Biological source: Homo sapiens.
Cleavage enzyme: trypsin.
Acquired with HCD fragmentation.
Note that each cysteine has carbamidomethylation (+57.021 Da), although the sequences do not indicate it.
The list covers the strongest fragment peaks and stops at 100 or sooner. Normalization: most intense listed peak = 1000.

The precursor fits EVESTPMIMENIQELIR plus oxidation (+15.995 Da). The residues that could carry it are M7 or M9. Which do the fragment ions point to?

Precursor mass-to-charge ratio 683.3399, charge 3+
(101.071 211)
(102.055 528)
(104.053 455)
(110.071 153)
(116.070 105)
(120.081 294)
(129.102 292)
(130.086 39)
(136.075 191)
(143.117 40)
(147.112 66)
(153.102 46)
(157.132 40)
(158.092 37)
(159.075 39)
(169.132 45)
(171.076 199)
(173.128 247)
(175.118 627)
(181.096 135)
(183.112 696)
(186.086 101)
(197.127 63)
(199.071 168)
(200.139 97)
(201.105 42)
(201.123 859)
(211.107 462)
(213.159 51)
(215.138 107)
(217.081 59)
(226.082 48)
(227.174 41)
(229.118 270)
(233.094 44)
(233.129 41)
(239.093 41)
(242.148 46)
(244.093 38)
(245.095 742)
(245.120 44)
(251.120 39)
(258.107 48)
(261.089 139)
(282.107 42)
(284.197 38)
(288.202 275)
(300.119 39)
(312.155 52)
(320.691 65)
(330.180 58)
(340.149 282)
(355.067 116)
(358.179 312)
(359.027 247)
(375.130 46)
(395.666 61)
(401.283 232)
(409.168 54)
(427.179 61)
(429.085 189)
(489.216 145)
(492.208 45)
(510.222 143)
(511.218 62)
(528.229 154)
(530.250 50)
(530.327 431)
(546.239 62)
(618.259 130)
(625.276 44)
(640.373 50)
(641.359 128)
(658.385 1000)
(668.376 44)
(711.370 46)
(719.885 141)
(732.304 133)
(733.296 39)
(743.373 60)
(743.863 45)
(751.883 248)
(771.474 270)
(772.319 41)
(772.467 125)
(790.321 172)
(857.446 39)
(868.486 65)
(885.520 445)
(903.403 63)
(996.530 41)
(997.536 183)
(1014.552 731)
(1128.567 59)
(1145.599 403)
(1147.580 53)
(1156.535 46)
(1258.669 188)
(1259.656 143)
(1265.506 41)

Ion evidence (b7+ at 790.321, y9+ at 1145.599 and y10+ at 1258.669) fits M7, not M9. The answer is M7, corresponding to EVESTPM[Oxidation]IMENIQELIR.

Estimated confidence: 99%
Explained peaks: 101.071 -> immonium Q | 102.055 -> a1+ | 104.053 -> immonium M | 158.092 -> y1-NH3+ | 175.118 -> y1+ | 199.071 -> ES-H2O internal | 201.123 -> a2+ | 211.107 -> b2-H2O+ | 217.081 -> ES internal | 226.082 -> EN-H2O internal | 227.174 -> LI internal | 229.118 -> b2+ | 233.094 -> ME-CO internal | 242.148 -> IQ internal | 244.093 -> EN internal | 245.095 -> PM[Oxidation] internal | 258.107 -> QE internal | 261.089 -> ME internal | 288.202 -> y2+ | 320.691 -> y5-H2O++ | 340.149 -> b3-H2O+ | 358.179 -> PM[Oxidation]I internal | 375.130 -> MEN internal | 401.283 -> y3+ | 427.179 -> b4-H2O+ | 489.216 -> PM[Oxidation]IM internal | 528.229 -> b5-H2O+ | 530.327 -> y4+ | 546.239 -> b5+ | 618.259 -> PM[Oxidation]IME internal | 625.276 -> b6-H2O+ | 640.373 -> y5-H2O+ | 641.359 -> y5-NH3+ | 658.385 -> y5+ | 719.885 -> y12-CH4SO++ | 732.304 -> PM[Oxidation]IMEN internal | 743.373 -> y12-NH3++ | 751.883 -> y12++ | 771.474 -> y6+ | 772.319 -> b7-H2O+ | 790.321 -> b7+ | 868.486 -> y7-NH3+ | 885.520 -> y7+ | 903.403 -> b8+ | 996.530 -> y8-H2O+ | 997.536 -> y8-NH3+ | 1014.552 -> y8+ | 1128.567 -> y9-NH3+ | 1145.599 -> y9+ | 1258.669 -> y10+